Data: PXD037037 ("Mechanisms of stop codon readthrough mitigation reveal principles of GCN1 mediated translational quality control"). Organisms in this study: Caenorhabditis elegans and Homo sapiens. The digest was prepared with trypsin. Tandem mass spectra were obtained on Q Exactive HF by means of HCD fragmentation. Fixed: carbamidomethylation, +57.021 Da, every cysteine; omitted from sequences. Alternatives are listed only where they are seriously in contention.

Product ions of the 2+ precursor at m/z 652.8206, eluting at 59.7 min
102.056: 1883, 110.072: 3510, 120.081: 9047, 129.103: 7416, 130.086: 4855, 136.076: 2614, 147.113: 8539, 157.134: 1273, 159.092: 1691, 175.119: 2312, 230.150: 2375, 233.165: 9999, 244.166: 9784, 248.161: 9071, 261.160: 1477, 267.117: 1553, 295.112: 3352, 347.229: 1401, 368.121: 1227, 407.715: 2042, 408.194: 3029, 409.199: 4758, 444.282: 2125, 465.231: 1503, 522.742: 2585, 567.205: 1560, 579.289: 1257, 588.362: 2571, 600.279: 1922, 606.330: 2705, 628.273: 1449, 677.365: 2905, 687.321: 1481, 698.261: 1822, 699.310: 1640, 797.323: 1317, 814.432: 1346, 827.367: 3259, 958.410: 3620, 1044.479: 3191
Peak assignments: y_1 147.113 | y_2 248.161 | y_3 347.229 | y_6 606.330 | y_7 677.365 | y_8 814.432 | y_8(2+) 407.715 | y_9(2+) 465.231 | y_10 1044.479 | y_10(2+) 522.742 | y_11(2+) 579.289 | b_2 261.160 | b_5 628.273 | b_6 699.310 | b_8 827.367 | b_9 958.410 | y_1-18 129.103 | y_1-17 130.086 | y_2-18 230.150 | a_2 233.165 | a_5 600.279 | DDH internal 368.121 | H immonium 110.072 | F immonium 120.081
Interpretation: FIDDHAGAMVTK
Reliability: 0.99
Formula: C57H89N15O18S; Calculated monoisotopic mass: 1303.6231 Da; Explained intensity: 67%; Bonds covered: 10 of 11; Protein match: Innexin-3 (inx-3, Q19746); Position in protein: 350-361; Species: Caenorhabditis elegans; Precursor neutral mass: 1303.627 Da; Residues whose order the peaks leave open: G7-A8